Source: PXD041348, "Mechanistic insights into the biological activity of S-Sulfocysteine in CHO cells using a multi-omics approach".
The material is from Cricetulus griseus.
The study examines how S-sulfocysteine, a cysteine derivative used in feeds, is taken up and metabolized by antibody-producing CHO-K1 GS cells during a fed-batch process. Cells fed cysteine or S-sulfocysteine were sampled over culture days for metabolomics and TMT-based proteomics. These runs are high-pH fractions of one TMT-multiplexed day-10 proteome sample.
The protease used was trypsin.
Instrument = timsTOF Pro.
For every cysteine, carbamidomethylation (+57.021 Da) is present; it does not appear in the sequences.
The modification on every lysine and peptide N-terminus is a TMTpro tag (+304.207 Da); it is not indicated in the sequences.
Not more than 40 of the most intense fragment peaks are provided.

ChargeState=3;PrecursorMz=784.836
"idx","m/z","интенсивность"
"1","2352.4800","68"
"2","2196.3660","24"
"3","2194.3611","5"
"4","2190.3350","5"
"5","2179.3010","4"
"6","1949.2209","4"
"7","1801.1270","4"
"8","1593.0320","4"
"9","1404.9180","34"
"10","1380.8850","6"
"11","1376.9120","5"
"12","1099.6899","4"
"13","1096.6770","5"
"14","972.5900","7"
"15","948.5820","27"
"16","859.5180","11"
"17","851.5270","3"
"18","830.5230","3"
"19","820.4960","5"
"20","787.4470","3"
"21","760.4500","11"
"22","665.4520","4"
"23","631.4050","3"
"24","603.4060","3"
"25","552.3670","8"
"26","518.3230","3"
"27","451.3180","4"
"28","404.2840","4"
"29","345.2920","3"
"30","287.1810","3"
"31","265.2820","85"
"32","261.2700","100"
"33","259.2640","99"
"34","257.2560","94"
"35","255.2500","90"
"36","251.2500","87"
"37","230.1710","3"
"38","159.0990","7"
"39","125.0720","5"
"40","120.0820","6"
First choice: VNLEVIKPWITK
Certainty: 99%
Modified residues: only the fixed ones; Molecular formula: C93[13C]21H189N19[15N]6O26; Matched intensity: 25%; Backbone bonds with an ion: 11 of 11; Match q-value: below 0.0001; Observed mass: 2351.486 Da; Order not shown by the fragments: none
Fragment ions:
- prec, 2352.4800
- b7, 1404.9180
- y5, 948.5820
- b5, 859.5180
- b4, 760.4500
- y2, 552.3670
- b6, 972.5900
- y6, 1380.8850
- a7, 1376.9120
- b1, 404.2840
- b10, 1801.1270
- y11, 1949.2209
- y3, 665.4520
- y8, 1593.0320
- y1, 451.3180
- a3, 603.4060
- b3, 631.4050
- y4, 851.5270
- b2, 518.3230